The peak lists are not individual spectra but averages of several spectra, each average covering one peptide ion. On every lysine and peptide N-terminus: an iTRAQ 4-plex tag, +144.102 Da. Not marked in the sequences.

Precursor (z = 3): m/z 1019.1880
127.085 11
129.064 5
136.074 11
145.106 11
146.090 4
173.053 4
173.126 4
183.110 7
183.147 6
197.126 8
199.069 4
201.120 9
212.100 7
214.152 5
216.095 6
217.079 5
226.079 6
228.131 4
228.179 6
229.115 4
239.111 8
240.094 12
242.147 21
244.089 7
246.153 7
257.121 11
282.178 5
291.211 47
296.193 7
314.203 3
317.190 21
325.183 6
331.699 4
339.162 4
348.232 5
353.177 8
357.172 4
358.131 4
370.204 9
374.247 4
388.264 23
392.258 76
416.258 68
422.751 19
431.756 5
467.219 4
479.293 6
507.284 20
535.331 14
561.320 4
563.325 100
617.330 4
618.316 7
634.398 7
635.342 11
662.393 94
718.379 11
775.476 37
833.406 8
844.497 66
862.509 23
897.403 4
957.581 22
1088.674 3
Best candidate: TAVFVLSILQQLDTNENQDM[Oxidation]QDTK
Probability correct: 99%
Chemical formula: C125[13C]6H215N33[15N]2O46S | Theoretical neutral mass: 3054.5423 Da | Intensity explained: 84% | Cleavages seen: 13 of 23 | Residues the ladder does not order: Q10-Q18, D19-M20
Assignments: 145.106: cleaved tag; 173.126: int. LS-CO; 183.110: int. LS-H2O; 199.069: int. DT-H2O; 201.120: int. LS; 214.152: int. LQ-CO; 216.095: int. TN; 217.079: int. DT; 226.079: int. NE-H2O; 229.115: int. LD; 242.147: int. LQ; 244.089: int. NE; 246.153: b1; 257.121: int. QQ; 291.211: y1; 296.193: int. LSI-H2O; 314.203: int. LSI; 317.190: b2; 357.172: int. QLD; 358.131: int. NEN; 370.204: int. LQQ; 374.247: y2-H2O; 388.264: a3; 392.258: y2; 416.258: b3; 507.284: y3; 535.331: a4; 563.325: b4; 617.330: y4-H2O; 618.316: y4-NH3; 634.398: a5; 635.342: y4; 662.393: b5; 718.379: y5-CH4SO; 775.476: b6; 833.406: y6-CH4SO; 844.497: b7-H2O; 862.509: b7; 897.403: y6; 957.581: b8-H2O; 1088.674: b9

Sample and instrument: Sample source (organism): Plasmodium falciparum. Dissociation method: HCD.